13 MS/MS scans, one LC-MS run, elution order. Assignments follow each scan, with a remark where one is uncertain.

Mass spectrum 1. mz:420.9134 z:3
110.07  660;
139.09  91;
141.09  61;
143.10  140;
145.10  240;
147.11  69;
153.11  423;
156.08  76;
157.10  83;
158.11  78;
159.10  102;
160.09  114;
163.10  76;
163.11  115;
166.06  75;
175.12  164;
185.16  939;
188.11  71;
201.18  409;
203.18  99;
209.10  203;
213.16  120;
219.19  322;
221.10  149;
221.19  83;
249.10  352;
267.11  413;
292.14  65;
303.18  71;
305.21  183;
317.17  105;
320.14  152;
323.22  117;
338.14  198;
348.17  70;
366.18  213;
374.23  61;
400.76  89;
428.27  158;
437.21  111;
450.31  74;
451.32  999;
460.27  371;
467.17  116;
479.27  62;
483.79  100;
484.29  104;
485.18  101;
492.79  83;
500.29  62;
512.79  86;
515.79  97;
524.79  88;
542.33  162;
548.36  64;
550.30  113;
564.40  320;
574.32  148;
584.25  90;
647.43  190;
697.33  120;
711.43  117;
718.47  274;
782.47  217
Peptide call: LVEHAM(+15.99)IK(+304.21) [0.99]
Elemental formula: C49[13C]7H97N14[15N]O15S | Calculated monoisotopic mass: 1259.7214 Da | Precursor error: -2.4 ppm | Matched intensity: 52% | Backbone bonds with an ion: 7 of 7 | Observed mass: 1259.718 Da | Stretches of unproven order: none
Peak assignments: 110.07 Imm-H; 185.16 a2+; 213.16 b2+; 305.21 whole tag; 320.14 int(EHA-H2O); 338.14 int(EHA); 428.27 y5-CH4SO++; 437.21 int(VEHA); 451.32 y1+; 460.27 y5++; 479.27 b4+; 485.18 int(EHAM(+15.99)); 492.79 y6-CH4SO++; 515.79 y6-H2O++; 524.79 y6++; 542.33 y7-CH4SO++; 550.30 b5+; 564.40 y2+; 574.32 y7++; 647.43 y3-CH4SO+; 697.33 b6+; 711.43 y3+; 718.47 y4-CH4SO+; 782.47 y4+

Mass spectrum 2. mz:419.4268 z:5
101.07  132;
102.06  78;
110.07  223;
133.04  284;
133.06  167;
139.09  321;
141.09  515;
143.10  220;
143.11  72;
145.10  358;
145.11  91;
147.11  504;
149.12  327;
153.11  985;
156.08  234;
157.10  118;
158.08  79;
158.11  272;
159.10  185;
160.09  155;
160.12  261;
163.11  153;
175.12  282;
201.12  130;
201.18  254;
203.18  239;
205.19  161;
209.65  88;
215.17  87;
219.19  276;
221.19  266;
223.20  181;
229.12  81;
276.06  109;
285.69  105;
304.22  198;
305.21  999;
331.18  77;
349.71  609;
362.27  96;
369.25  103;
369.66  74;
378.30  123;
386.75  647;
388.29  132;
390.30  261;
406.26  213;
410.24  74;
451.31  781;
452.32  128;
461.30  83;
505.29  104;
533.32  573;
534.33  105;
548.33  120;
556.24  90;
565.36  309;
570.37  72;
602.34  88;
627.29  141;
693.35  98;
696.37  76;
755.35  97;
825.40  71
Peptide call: K(+304.21)HQLVEADIQAHEDR [0.55]
Observed mass: 2092.098 Da
Peak assignments: 101.07 Imm-Q; 102.06 Imm-E; 110.07 Imm-H; 175.12 y1+; 285.69 b2++; 349.71 b3++; 369.66 y6-NH3++; 406.26 b4++; 556.24 y4+; 570.37 b2+; 627.29 y5+; 755.35 y6+

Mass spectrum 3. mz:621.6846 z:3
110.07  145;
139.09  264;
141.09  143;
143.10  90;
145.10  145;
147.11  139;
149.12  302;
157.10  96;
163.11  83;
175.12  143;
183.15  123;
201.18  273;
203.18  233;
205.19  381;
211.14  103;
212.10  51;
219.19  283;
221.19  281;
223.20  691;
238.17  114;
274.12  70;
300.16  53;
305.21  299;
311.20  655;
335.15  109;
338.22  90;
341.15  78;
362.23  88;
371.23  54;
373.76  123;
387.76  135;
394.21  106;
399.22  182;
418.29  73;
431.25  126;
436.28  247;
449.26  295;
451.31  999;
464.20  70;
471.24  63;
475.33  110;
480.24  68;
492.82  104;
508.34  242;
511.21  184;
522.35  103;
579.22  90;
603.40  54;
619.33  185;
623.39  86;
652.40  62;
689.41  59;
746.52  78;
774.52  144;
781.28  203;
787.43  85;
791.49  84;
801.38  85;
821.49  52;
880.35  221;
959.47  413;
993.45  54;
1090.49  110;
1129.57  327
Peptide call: (+304.21)-GSP(+15.99)GPAGDLGLP(+15.99)GK(+304.21) [0.75]
Observed mass: 1862.032 Da
Peak assignments: 311.20 y3++; 362.23 b1+; 399.22 int(DLGL); 431.25 b2-H2O+; 449.26 b2+; 451.31 y1+; 508.34 y2+; 511.21 int(P(+15.99)GPAGD); 619.33 b4+; 787.43 b6+; 791.49 y5+; 959.47 b8+; 1129.57 b10+

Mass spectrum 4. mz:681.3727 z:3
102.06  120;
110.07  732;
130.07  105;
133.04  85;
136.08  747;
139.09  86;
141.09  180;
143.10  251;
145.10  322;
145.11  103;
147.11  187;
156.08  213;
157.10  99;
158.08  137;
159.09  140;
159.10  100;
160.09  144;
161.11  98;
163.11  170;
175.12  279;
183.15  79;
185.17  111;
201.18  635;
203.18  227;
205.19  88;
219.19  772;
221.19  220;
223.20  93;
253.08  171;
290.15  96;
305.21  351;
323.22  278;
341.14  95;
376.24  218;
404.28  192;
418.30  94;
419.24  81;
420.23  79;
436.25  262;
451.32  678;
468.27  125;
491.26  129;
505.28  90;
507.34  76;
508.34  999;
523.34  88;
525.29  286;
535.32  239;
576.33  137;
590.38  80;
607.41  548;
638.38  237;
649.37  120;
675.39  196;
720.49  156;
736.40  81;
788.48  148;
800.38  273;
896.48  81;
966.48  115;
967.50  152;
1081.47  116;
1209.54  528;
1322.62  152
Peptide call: (+304.21)-MVNSN(+0.98)DDAGLLVGK(+304.21) [0.95]
Elemental formula: C73[13C]14H148N22[15N]2O29S | Calculated monoisotopic mass: 2041.0975 Da | Precursor error: -0.6 ppm | Matched intensity: 28% | Backbone bonds with an ion: 10 of 13 | Observed mass: 2041.096 Da | Stretches of unproven order: N5-D7, A8-G9
Peak assignments: 436.25 b1+; 451.32 y1+; 508.34 y2+; 535.32 b2+; 590.38 y3-NH3+; 607.41 y3+; 649.37 b3+; 720.49 y4+; 736.40 b4+; 1081.47 b7+; 1209.54 b9+; 1322.62 b10+

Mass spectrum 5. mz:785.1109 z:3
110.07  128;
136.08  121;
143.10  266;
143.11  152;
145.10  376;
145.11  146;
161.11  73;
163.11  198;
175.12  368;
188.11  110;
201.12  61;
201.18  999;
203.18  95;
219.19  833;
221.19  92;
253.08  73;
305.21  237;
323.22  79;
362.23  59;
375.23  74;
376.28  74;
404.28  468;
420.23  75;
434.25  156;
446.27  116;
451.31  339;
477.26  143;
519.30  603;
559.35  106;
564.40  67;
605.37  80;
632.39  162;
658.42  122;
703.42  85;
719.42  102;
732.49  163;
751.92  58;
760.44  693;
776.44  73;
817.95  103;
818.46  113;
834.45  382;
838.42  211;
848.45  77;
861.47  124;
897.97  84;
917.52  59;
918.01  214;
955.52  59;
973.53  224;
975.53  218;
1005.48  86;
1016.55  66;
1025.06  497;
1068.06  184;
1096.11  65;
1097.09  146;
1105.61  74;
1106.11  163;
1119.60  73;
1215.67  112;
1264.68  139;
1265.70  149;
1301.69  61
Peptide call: (+304.21)-VDISN(+0.98)NK(+304.21)GEEVLATVR [0.99]
Elemental formula: C87[13C]14H173N27[15N]2O34 | Calculated monoisotopic mass: 2352.3110 Da | Precursor error: -0.1 ppm | Matched intensity: 41% | Backbone bonds with an ion: 12 of 15 | Observed mass: 2352.311 Da | Stretches of unproven order: G8-E10, T14-V15
Peak assignments: 175.12 y1+; 305.21 whole tag; 375.23 y3+; 376.28 a1+; 404.28 b1+; 446.27 y4+; 519.30 b2+; 559.35 y5+; 632.39 b3+; 658.42 y6+; 703.42 y10++; 719.42 b4+; 751.92 y11-NH3++; 760.44 y11++; 817.95 y12++; 818.46 y12++ iso1; 834.45 b5+; 848.45 b10++; 861.47 y13++; 897.97 b11++; 918.01 y14++; 955.52 y9-H2O+; 973.53 y9+; 975.53 y15++

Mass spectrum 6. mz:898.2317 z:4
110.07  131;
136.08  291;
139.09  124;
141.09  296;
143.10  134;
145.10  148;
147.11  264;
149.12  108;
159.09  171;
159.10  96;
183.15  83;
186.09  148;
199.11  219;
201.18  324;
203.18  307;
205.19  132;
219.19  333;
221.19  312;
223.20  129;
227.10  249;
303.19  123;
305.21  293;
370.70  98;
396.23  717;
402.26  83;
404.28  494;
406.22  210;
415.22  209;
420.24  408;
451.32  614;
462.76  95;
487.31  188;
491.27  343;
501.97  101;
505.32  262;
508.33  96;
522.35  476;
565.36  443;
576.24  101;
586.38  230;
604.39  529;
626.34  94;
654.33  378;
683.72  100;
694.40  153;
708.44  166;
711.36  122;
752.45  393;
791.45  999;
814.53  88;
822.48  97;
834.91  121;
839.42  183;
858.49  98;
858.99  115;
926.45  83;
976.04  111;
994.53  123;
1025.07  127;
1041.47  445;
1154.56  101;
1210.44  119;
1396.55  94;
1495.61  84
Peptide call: (+304.21)-SGPHGALFK(+304.21)PDSFVFGQSGAGN(+0.98)NWAK(+304.21) [0.60]; alternatively (+304.21)-SGPHGALFK(+304.21)PDSFVFGQSGAGNNWAK(+304.21) picked at isotope +1 [0.20]; alternatively (+304.21)-SGPHGALFK(+304.21)PDSFVFGQSGAGNN(+0.98)WAK(+304.21) [0.05]
Observed mass: 3588.898 Da
Peak assignments for the first candidate: 110.07 Imm-H; 159.09 Imm-W; 186.09 int(GAG); 370.70 b5++; 406.22 b6++; 451.32 y1+; 462.76 b7++; 501.97 b9+++; 505.32 y2-NH3+; 522.35 y2+; 683.72 b14+++; 708.44 y3+; 752.45 b9++; 822.48 y4+; 858.49 b11++; 858.99 b11++ iso1; 994.53 y6+; 1025.07 b14++

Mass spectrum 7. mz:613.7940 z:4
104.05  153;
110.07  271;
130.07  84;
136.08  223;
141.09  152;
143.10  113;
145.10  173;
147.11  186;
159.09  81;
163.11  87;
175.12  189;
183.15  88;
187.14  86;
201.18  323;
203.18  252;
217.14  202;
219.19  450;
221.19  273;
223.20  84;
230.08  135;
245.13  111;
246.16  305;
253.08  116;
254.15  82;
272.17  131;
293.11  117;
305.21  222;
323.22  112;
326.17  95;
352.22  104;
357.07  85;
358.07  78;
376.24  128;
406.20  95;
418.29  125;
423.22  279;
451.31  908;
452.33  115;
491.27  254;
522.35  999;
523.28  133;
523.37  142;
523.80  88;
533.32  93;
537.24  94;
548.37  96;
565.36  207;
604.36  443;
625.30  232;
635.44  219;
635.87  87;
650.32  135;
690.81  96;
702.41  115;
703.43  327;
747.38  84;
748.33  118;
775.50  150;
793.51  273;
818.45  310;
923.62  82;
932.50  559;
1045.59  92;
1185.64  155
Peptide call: MLYELPPLDMGSC(+57.02)DQHNK(+304.21) [0.99]
Elemental formula: C98[13C]7H166N27[15N]O33S3 | Calculated monoisotopic mass: 2451.1539 Da | Precursor error: -2.9 ppm | Matched intensity: 27% | Backbone bonds with an ion: 10 of 17 | Observed mass: 2451.147 Da | Stretches of unproven order: M1-L2, Y3-E4, P7-L8, G11-Q15
Peak assignments: 104.05 Imm-M; 110.07 Imm-H; 136.08 Imm-Y; 217.14 a2+; 245.13 b2+; 326.17 int(PLD); 423.22 int(PPLD); 451.31 y1+; 537.24 b4+; 565.36 y2+; 625.30 y8++; 650.32 b5+; 690.81 y9++; 702.41 y3+; 747.38 b6+; 748.33 y10++

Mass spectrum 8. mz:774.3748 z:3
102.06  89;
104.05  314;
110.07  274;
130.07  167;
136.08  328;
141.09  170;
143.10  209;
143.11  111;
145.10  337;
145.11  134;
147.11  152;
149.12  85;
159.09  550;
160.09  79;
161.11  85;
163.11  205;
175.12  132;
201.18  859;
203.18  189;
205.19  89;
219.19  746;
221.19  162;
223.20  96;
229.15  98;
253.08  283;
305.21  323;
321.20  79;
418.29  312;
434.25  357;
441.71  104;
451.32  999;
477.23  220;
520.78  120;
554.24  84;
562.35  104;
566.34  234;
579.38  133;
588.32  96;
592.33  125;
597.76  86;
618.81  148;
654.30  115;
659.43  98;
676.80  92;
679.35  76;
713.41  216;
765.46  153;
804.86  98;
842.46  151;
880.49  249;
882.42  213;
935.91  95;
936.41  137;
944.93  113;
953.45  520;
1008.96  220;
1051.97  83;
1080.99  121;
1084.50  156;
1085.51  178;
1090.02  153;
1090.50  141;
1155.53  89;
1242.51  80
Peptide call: not identified
Observed mass: 2320.103 Da

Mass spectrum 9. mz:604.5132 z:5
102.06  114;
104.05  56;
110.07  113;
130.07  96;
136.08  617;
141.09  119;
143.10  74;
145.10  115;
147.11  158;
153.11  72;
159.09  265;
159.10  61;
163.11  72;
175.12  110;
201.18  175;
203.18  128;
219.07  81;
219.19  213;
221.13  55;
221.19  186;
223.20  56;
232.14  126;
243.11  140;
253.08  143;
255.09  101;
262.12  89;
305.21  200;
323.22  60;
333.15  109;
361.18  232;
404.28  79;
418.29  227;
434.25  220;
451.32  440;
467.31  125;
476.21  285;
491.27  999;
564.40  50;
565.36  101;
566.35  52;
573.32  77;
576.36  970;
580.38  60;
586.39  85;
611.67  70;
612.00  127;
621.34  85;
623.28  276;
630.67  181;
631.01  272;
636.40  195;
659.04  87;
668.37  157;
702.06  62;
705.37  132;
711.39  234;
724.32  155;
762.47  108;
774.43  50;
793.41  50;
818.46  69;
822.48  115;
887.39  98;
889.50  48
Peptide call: (+304.21)-IFAWPHK(+304.21)DNNGIEYTFDEGR picked at isotope +1 [0.75]; alternatively (+304.21)-IFAWPHK(+304.21)DNN(+0.98)GIEYTFDEGR [0.20]
The extra dalton could be deamidation or an isotope peak.
Observed mass: 3017.530 Da (M+1 peak)
Peak assignments for the first candidate: 102.06 Imm-E; 110.07 Imm-H; 136.08 Imm-Y; 159.09 Imm-W; 175.12 y1+; 232.14 y2+; 361.18 y3+; 418.29 b1+; 476.21 y4+; 565.36 b2+; 573.32 b9+++; 623.28 y5+; 636.40 b3+; 724.32 y6+; 822.48 b4+; 887.39 y7+

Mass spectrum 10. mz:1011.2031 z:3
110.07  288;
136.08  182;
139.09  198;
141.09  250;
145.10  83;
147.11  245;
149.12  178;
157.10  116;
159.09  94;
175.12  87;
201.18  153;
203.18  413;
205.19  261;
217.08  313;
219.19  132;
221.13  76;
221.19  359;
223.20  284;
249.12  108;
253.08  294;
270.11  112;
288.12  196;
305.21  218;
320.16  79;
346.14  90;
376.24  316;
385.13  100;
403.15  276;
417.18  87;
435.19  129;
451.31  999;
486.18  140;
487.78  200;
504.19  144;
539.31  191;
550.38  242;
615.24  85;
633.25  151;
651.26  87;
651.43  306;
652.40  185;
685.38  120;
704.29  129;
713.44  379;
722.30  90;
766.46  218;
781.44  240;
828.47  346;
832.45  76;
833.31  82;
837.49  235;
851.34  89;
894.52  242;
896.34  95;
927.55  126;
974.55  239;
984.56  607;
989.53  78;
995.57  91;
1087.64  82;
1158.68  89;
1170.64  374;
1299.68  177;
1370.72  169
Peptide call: (+304.21)-AYIEITTM(+15.99)EDDGVLAIHAN(+0.98)SK(+304.21)L picked at isotope +2 [0.50]
Observed mass: 3030.587 Da (M+2 peak)
Peak assignments: 110.07 Imm-H; 136.08 Imm-Y; 376.24 b1+; 487.78 y6++; 539.31 b2+; 651.43 y3+; 652.40 b3+; 766.46 y4+; 781.44 b4+; 837.49 y5+; 894.52 b5+; 974.55 y6+; 995.57 b6+; 1087.64 y7+; 1158.68 y8+

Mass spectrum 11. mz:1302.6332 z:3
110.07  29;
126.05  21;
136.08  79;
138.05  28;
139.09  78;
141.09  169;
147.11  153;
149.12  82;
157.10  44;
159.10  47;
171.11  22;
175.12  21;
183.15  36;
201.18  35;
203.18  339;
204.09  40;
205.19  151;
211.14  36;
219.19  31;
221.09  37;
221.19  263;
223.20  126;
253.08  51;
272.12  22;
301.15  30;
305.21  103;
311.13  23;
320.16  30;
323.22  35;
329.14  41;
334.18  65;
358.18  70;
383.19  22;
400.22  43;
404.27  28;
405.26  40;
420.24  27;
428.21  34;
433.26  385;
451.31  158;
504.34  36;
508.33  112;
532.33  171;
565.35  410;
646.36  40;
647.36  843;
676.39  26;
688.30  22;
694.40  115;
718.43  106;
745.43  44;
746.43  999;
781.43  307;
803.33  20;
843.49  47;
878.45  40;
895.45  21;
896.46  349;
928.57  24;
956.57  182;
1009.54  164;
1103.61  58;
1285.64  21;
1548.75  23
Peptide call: (+304.21)-QVN(+0.98)VPVMTNADC(+57.02)DSVYGIVGDGVVC(+57.02)IDGTGGK(+304.21) [0.90]
Elemental formula: C151[13C]14H269N43[15N]2O57S3 | Calculated monoisotopic mass: 3904.9106 Da | Precursor error: -8.4 ppm | Matched intensity: 48% | Backbone bonds with an ion: 8 of 31 | Observed mass: 3904.878 Da | Stretches of unproven order: V6-T29
Peak assignments: 136.08 Imm-Y; 157.10 int(VG); 171.11 int(GI); 272.12 int(VGD); 334.18 int(YGI); 433.26 b1+; 451.31 y1+; 504.34 a2+; 508.33 y2+; 532.33 b2+; 565.35 y3+; 647.36 b3+; 718.43 a4+; 746.43 b4+; 843.49 b5+

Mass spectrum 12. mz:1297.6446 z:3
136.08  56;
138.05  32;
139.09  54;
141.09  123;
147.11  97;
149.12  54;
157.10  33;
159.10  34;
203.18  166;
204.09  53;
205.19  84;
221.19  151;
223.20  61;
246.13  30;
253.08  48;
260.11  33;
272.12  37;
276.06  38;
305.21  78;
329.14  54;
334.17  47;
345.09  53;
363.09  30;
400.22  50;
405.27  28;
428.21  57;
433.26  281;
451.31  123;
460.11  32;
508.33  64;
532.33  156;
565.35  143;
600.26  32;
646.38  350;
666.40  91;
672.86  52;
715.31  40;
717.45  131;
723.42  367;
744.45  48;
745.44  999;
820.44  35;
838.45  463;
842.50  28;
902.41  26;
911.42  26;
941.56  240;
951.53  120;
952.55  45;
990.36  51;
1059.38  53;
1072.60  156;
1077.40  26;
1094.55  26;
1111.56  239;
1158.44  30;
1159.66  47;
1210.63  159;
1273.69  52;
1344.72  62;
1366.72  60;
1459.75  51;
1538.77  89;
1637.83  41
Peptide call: (+304.21)-QVNVPVMSNADC(+57.02)DSVYGIVGDGVVC(+57.02)IDGTGGK(+304.21) [0.75]
Observed mass: 3889.912 Da
Peak assignments: 136.08 Imm-Y; 157.10 int(VG); 260.11 int(VC(+57.02)); 272.12 int(VGD); 276.06 int(DC(+57.02)); 329.14 int(VGDG); 334.17 int(YGI); 345.09 int(C(+57.02)DS-H2O); 363.09 int(C(+57.02)DS); 433.26 b1+; 451.31 y1+; 508.33 y2+; 532.33 b2+; 565.35 y3+; 646.38 b3+; 666.40 y4+; 717.45 a4+; 723.42 y5+; 745.44 b4+; 820.44 y6-H2O+; 838.45 y6+; 842.50 b5+; 941.56 b6+; 951.53 y7+; 1072.60 b7+; 1094.55 y8-NH3+; 1111.56 y8+; 1210.63 y9+; 1273.69 b9+; 1344.72 b10+; 1366.72 y11+; 1459.75 b11+; 1538.77 y13+; 1637.83 y14+

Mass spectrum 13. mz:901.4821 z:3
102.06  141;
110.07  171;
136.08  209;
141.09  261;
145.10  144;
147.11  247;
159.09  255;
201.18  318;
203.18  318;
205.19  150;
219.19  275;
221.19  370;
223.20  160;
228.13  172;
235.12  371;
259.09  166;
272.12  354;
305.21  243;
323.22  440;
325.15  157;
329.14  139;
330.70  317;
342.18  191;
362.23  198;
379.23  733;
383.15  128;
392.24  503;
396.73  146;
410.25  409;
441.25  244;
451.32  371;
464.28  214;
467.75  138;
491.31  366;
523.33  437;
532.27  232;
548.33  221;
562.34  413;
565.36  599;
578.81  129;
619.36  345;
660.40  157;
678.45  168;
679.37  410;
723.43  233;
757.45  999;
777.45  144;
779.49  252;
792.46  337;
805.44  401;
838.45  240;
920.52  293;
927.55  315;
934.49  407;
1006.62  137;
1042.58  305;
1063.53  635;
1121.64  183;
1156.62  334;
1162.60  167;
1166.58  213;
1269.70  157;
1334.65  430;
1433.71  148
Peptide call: (+304.21)-GSVMLQMDVDTVN(+0.98)GGLTLNK(+304.21) picked at isotope +1 [0.90]
Elemental formula: C101[13C]14H197N29[15N]2O38S2 | Calculated monoisotopic mass: 2700.4288 Da | Matched intensity: 18% | Backbone bonds with an ion: 12 of 19 | Observed mass: 2701.424 Da (M+1 peak) | Stretches of unproven order: S2-V3, M7-D8, V9-V12, G14-L16
Peak assignments: 362.23 b1+; 451.32 y1+; 548.33 b3+; 565.36 y2+; 678.45 y3+; 679.37 b4+; 779.49 y4+; 792.46 b5+; 920.52 b6+; 1006.62 y7+; 1121.64 y8+; 1166.58 b8+

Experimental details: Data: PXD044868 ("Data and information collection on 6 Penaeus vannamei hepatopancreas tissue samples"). Species sampled: Penaeus vannamei. Sample conditions: material: hepatopancreas; treatment: white spot syndrome virus infection; time: 12 h post infection. The proteins were cleaved with trypsin. The mass spectrometer was Q Exactive HF.